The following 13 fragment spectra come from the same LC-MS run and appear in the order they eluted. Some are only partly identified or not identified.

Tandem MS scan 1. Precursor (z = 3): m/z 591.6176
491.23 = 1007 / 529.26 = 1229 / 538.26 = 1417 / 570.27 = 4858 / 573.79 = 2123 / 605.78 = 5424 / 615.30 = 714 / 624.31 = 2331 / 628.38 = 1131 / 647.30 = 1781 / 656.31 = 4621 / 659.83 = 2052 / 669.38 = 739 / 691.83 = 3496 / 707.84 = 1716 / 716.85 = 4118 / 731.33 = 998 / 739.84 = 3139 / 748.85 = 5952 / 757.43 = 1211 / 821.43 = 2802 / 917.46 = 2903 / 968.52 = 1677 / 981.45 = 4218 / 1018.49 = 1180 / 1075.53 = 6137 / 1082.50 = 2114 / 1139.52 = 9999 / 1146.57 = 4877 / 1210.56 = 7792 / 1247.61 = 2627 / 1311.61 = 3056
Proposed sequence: YLNATAGTC[+57.0215]EEM[+15.9949]IKR, 50%; else YLNATAGTC[+57.0215]EEM[+15.9949]LKR, 50%
The sequence fits with Ile and with Leu.
Observed mass: 1771.831 Da
Peak assignments (best match): 1139.52 y9; 1210.56 y10; 1075.53 y9-CH4SO; 748.85 y13++; 605.78 y10++; 1146.57 y10-CH4SO; 570.27 y9++; 656.31 y11++; 981.45 y7; 716.85 y13-CH4SO++; 691.83 y12++; 739.84 y13-H2O++; 1311.61 y11; 917.46 y7-CH4SO; 821.43 y6; 1247.61 y11-CH4SO; 624.31 y11-CH4SO++; 573.79 y10-CH4SO++; 1082.50 y8; 659.83 y12-CH4SO++; 647.30 y11-H2O++; 538.26 y9-CH4SO++; 628.38 y5-CH4SO; 491.23 y7++

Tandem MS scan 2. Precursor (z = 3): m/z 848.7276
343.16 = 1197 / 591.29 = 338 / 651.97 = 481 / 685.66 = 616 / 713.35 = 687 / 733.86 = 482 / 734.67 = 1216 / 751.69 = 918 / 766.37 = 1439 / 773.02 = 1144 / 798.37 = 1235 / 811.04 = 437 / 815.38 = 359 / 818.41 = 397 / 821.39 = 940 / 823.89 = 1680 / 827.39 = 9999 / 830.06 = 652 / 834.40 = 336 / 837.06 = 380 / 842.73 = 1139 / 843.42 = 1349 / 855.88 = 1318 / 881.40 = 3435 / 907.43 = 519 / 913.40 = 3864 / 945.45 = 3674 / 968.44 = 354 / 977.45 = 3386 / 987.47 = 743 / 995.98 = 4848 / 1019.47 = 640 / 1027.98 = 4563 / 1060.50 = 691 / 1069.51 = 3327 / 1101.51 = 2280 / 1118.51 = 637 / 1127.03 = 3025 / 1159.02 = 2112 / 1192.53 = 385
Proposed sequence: GGLDFTKDDENVNSQPFMRW[+31.9898]R, 55%; else GGLDFTKDDENVNSQPFM[+31.9898]RWR, 30%
The peaks do not settle the modification site.
Protein's organism: Arabidopsis thaliana
Observed mass: 2543.161 Da
Peak assignments (best match): 827.39 y5; 1027.98 y16++; 913.40 y14++; 977.45 y15++; 1101.51 y17++; 1159.02 y18++; 855.88 y13++; 798.37 y12++; 343.16 b4; 773.02 y18+++; 842.73 parent-H2O+++; 1019.47 y16-NH3++; 907.43 y6-NH3; 733.86 y11++; 1192.53 b11; 968.44 y15-H2O++; 591.29 b6; 834.40 b8

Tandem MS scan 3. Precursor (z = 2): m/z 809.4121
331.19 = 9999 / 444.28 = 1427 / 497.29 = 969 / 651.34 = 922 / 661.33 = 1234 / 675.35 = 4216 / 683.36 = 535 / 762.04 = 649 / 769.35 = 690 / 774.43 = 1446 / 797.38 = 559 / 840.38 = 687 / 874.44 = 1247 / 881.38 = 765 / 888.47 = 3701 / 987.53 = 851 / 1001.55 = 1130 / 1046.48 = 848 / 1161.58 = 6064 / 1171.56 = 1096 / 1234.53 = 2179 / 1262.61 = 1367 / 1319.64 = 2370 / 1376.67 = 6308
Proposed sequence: GALGGTC[+57.0215]LNVGC[+71.0371]IPSK, 75%
Observed mass: 1616.810 Da
Peak assignments: 1376.67 y13; 1161.58 y10; 675.35 y6; 888.47 y8; 1319.64 y12; 774.43 y7; 444.28 y4; 1262.61 y11; 1001.55 y9

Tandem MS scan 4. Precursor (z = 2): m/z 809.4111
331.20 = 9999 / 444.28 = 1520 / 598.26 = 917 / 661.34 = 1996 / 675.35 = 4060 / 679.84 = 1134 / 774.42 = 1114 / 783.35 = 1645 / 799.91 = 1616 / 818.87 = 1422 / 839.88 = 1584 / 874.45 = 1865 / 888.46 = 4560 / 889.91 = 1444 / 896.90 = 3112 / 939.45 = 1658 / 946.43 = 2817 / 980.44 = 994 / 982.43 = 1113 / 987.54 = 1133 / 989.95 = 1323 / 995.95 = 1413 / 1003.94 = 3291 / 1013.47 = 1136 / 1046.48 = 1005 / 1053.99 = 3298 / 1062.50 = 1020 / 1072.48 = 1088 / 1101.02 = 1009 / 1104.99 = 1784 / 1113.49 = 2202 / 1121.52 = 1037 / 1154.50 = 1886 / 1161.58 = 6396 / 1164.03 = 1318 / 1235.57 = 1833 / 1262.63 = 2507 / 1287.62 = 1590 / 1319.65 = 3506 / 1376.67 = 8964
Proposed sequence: GALGGTC[+71.0371]LNVGC[+57.0215]IPSK, 90%
Modified residues: propionamide on C7 and carbamidomethylation on C12
Mass error: +3.8 ppm
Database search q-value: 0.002
Observed mass: 1616.808 Da
Peak assignments: 331.20 y3; 1376.67 y13; 1161.58 y10; 1319.65 y12; 1262.63 y11; 661.34 y6; 874.45 y8; 1287.62 b13; 444.28 y4; 679.84 y13-H2O++; 987.54 y9

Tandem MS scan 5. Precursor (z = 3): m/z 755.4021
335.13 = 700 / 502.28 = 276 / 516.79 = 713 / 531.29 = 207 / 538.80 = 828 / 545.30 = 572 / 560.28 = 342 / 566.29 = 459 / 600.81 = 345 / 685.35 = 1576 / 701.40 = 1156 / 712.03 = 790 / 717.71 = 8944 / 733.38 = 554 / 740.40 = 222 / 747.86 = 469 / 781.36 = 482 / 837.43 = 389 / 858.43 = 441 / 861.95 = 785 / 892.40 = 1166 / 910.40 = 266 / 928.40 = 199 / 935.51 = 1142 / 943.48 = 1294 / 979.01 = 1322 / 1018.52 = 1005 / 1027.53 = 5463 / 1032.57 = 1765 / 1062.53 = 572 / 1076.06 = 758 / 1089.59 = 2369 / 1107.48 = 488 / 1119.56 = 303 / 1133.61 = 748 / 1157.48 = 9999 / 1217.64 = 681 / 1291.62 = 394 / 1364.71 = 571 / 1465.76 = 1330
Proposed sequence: IPPAYTK[+27.9949]TFQGPPHGIQVER, 85%; else IPPAYT[+27.9949]KTFQGPPHGIQVER, 5%
The peaks do not settle the modification site.
Modified residues: formylation on K7
Mass error: +4.2 ppm
Observed mass: 2263.184 Da
Peak assignments (best match): 717.71 y19+++; 1027.53 y18++; 1089.59 y10; 1032.57 y9; 685.35 y18+++; 1465.76 y13; 979.01 y17++; 943.48 y16++; 701.40 y6; 935.51 y8; 1018.52 y18-H2O++; 861.95 y15++; 1076.06 y19++; 516.79 y9++; 1217.64 y11; 545.30 y10++; 1364.71 y12; 733.38 y13++; 600.81 y11-NH3++; 502.28 internal PPHGI; 531.29 y4

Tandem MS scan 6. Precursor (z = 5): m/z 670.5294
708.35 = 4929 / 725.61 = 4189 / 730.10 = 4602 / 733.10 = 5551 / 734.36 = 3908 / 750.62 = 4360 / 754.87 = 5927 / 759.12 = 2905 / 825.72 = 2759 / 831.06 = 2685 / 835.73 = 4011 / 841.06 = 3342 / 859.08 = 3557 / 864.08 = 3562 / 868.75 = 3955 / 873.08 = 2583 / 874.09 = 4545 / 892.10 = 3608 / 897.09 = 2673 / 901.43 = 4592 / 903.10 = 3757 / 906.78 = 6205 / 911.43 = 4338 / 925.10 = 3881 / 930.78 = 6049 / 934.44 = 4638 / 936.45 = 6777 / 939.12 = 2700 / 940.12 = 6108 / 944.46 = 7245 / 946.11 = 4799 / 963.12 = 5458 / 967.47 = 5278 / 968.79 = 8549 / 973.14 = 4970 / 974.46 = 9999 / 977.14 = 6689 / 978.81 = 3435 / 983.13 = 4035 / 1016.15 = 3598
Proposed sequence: unassigned
Observed mass: 3347.611 Da

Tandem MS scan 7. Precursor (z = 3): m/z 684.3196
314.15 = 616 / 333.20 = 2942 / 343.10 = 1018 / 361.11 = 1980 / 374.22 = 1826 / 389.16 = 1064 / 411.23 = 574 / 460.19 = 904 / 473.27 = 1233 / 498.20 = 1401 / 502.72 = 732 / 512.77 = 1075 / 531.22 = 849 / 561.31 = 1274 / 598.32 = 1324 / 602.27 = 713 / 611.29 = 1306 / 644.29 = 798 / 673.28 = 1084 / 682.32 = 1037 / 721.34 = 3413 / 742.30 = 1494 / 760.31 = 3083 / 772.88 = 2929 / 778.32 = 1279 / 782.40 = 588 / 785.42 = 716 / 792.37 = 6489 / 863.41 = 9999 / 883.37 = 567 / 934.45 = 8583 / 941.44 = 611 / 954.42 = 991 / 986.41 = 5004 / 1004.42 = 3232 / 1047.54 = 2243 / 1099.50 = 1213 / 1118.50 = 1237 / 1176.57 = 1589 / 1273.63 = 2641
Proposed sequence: EAC[+57.0215]KW[+15.9949]SPELAAAC[+57.0215]EVWK, 70%
Observed mass: 2049.937 Da
Peak assignments: 863.41 y7; 934.45 y8; 792.37 y6; 986.41 b8-H2O; 721.34 y5; 1004.42 b8; 760.31 b6-H2O; 772.88 y13-H2O++; 1273.63 y11; 1047.54 y9; 1176.57 y10; 778.32 b6; 561.31 y4; 1099.50 b9-H2O; 673.28 b5-H2O; 502.72 b8++; 411.23 internal PELA

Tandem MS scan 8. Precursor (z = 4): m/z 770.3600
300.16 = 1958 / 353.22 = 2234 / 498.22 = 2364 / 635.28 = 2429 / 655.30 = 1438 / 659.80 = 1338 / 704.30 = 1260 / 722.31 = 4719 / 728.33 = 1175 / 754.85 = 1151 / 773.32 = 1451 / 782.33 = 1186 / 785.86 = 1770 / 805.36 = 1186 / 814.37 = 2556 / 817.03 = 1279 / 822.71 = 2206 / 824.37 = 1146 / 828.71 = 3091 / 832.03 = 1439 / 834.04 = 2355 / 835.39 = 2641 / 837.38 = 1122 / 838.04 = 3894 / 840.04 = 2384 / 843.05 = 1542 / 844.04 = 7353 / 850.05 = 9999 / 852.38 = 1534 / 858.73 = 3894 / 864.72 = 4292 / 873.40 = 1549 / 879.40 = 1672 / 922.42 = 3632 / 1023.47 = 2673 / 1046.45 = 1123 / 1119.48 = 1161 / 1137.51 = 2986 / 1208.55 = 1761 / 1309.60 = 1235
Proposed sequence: ELGVPIVM[+15.9949]HDYLTGGFTANTSLSHYC[+57.0215]R with an aluminium ion in place of three protons (+23.958 Da); the site is not settled, 30%; else ELGVPIVMH[+15.9949]DYLTGGFTANTSLSHYC[+57.0215]R plus an aluminium ion in place of three protons (+23.958 Da), site not determined, 5%
The peaks do not settle the modification site.
Observed mass: 3077.411 Da
Peak assignments (best match): 722.31 y5; 922.42 y7; 1137.51 y9; 1023.47 y8; 835.39 y6; 635.28 y4; 498.22 y3; 300.16 b3; 785.86 y14++; 1208.55 y10; 655.30 y11++; 704.30 y5-H2O; 1309.60 y11; 754.85 b13++

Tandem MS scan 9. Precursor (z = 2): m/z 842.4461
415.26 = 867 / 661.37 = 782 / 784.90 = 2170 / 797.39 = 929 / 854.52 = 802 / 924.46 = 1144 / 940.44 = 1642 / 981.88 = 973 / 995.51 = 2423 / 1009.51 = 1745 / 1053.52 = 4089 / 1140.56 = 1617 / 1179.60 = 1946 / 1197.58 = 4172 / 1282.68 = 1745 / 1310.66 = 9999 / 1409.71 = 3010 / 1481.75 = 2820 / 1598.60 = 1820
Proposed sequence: AVMLADMAHISGLVAAN, 65%
Observed mass: 1682.878 Da
Peak assignments: 1310.66 b13; 1197.58 b12; 1053.52 b10; 1409.71 b14; 1282.68 a13; 940.44 b9; 1140.56 b11

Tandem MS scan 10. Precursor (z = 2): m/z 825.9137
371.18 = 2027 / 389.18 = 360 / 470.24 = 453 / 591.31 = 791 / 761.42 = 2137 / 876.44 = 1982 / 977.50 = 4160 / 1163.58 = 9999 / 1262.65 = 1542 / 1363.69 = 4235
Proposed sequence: WTTVWTDGLTSLDR, 99%
Modified residues: none
Mass error: +4.8 ppm
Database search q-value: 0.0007
Observed mass: 1649.813 Da
Specificity: one end was not made by the enzyme
Peak assignments: 1163.58 y10; 1363.69 y12; 977.50 y9; 761.42 y7; 371.18 b3-H2O; 876.44 y8; 1262.65 y11; 591.31 y5; 470.24 b4-H2O; 389.18 b3

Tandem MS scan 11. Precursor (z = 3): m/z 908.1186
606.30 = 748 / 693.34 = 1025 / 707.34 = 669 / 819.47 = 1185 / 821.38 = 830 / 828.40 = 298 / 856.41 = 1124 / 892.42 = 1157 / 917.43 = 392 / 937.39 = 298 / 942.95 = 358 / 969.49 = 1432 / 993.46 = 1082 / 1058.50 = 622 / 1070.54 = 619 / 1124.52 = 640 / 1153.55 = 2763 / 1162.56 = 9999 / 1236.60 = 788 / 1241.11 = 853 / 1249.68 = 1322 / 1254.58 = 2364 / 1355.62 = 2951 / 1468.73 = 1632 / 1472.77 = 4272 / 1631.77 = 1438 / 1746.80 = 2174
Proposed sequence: ELGVPIVMHDYLTGGFTANTSLSHY, 90%
Modified residues: none
Mass error: +8.5 ppm
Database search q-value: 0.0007
Protein's organism: Arabidopsis thaliana
Observed mass: 2721.334 Da
Specificity: one end was not made by the enzyme
Peak assignments: 1162.56 y21++; 1355.62 y13; 1153.55 y21-H2O++; 1254.58 y12; 1746.80 y16; 1468.73 b13; 1631.77 y15; 892.42 y8; 993.46 y9; 693.34 internal PIVMHD; 821.38 y7; 1236.60 b11-H2O; 606.30 y5; 707.34 y6

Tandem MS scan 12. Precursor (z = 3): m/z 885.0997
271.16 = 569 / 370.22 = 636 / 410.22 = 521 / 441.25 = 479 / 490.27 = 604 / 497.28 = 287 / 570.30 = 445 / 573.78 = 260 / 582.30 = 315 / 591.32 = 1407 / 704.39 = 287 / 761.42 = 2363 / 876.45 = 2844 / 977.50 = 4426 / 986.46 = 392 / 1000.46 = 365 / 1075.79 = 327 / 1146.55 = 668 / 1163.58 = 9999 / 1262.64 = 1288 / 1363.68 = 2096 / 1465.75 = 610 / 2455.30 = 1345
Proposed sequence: GAAVAAESSTGTWTTVWTDGLTSLDR, 90%
Modified residues: none
Mass error: +4.0 ppm
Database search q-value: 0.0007
Observed mass: 2652.277 Da
Specificity: one end was not made by the enzyme
Peak assignments: 1163.58 y10; 977.50 y9; 876.45 y8; 761.42 y7; 1363.68 y12; 591.32 y5; 1262.64 y11; 1146.55 y10-NH3; 490.27 y4; 441.25 b6; 570.30 b7; 582.30 y10++; 704.39 y6; 573.78 y10-NH3++

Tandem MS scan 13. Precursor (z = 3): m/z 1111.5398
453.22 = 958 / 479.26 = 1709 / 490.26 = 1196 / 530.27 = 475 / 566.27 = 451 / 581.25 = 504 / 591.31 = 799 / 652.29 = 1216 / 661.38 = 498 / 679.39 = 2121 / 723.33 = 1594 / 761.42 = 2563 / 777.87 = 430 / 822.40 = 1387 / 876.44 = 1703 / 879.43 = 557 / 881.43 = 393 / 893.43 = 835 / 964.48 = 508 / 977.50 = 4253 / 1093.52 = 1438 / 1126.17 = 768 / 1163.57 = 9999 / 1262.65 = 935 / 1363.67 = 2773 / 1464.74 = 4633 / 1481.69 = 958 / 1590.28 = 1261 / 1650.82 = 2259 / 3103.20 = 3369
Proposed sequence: GVPPEEAGAAVAAESSTGTWTTVWTDGLTSLDR, 90%
Modified residues: none
Mass error: +3.9 ppm
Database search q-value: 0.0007
Observed mass: 3331.598 Da
Specificity: one end was not made by the enzyme
Peak assignments: 1163.57 y10; 1464.74 y13; 977.50 y9; 1363.67 y12; 761.42 y7; 1650.82 y14; 876.44 y8; 490.26 y4; 1262.65 y11; 591.31 y5; 879.43 b10

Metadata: Taxonomy: Arabidopsis thaliana. The sample: strain: Col-0; time: 2.5 weeks growth; medium: soil, 16 hour photoperiod. The digestion used trypsin. Instrument = Q Exactive.